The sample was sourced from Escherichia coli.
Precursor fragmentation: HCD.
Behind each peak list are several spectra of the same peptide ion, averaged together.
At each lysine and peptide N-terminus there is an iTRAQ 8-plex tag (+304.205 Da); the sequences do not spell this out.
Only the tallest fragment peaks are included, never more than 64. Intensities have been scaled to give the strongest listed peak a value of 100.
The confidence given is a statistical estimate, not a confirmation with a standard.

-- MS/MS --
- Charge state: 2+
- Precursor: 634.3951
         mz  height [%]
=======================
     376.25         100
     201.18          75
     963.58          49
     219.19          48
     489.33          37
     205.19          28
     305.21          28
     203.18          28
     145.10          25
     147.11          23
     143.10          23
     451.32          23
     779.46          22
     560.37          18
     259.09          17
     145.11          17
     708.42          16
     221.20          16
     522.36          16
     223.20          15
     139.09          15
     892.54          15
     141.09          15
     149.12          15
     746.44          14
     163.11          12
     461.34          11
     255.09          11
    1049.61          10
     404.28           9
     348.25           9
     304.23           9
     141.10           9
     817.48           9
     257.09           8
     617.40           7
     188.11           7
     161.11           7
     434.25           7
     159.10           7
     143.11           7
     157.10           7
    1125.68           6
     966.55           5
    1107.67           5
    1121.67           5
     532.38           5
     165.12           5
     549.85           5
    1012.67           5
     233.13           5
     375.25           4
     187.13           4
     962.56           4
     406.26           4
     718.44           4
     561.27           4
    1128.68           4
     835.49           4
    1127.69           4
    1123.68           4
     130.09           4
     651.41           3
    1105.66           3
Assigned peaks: y1 +K (451.32) | y2 +A (522.36) | y3 +E (651.41) | y4 +G (708.42) | y5 +A (779.46) | y6 +I (892.54) | b1 +A (376.25) | b2 +I (489.33) | b3 +A (560.37) | b4 +G (617.40) | b5 +E (746.44) | b6 +A (817.48) | a1 (348.25) | a2 (461.34) | a3 (532.38) | a5 (718.44) | whole tag (305.21)
Peptide call: AIAGEAK - 99%
Modifications: only the fixed ones
Chemical formula: C42[13C]14H98N14[15N]2O16
Intensity explained: 36%
Cleavages seen: 6 of 6
From protein: ATP-dependent zinc metalloprotease FtsH (ftsH, P0AAI3)
Position in protein: 204-210
Organism: Escherichia coli
Stretches of unproven order: none